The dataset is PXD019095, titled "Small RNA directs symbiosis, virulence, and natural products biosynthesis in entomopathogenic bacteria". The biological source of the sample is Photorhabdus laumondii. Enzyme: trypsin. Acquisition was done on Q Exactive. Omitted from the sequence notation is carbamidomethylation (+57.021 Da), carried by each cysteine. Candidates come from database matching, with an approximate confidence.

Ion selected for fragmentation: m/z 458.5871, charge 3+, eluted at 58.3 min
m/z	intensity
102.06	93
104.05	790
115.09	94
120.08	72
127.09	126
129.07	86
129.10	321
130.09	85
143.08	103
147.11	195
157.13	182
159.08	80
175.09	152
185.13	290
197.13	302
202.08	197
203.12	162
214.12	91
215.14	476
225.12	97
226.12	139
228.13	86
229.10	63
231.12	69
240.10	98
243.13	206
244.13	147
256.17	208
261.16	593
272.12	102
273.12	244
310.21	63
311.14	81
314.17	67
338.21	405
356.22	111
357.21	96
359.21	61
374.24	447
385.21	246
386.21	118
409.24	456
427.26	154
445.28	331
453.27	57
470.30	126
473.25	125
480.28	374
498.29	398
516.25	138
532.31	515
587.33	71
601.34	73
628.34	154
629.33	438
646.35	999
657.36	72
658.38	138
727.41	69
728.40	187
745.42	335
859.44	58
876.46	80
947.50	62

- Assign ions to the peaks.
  {"147.11": "y1", "261.16": "y2", "374.24": "y3", "445.28": "y4", "532.31": "y5", "646.35": "y6", "745.42": "y7", "876.46": "y8", "947.50": "y9", "243.13": "b2", "356.22": "b3", "427.26": "b4", "498.29": "b5", "629.33": "b6", "728.40": "b7", "129.10": "y1-H2O", "130.09": "y1-NH3", "244.13": "y2-NH3", "357.21": "y3-NH3", "628.34": "y6-H2O", "727.41": "y7-H2O", "859.44": "y8-NH3", "225.12": "b2-H2O", "338.21": "b3-H2O", "409.24": "b4-H2O", "480.28": "b5-H2O", "102.06": "a1", "215.14": "a2", "470.30": "a5", "601.34": "a6", "115.09": "AA-CO internal", "143.08": "AA internal", "157.13": "LA-CO internal", "159.08": "SA internal", "185.13": "LA internal", "202.08": "NS internal", "203.12": "MV-CO internal", "214.12": "VN internal", "228.13": "LN internal", "231.12": "MV internal", "256.17": "LAA internal", "273.12": "NSA internal", "386.21": "NSAL internal", "104.05": "imm(M)"}

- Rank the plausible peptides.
  ELLAAMVNSALNK (99%)

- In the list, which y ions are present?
  y1, y2, y3, y4, y5, y6, y7, y8 and y9.

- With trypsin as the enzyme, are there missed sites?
  Missed cleavages: none.

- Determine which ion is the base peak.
  The ion y6 accounts for m/z 646.35: the last 6 residues (NSALNK), charge 1+.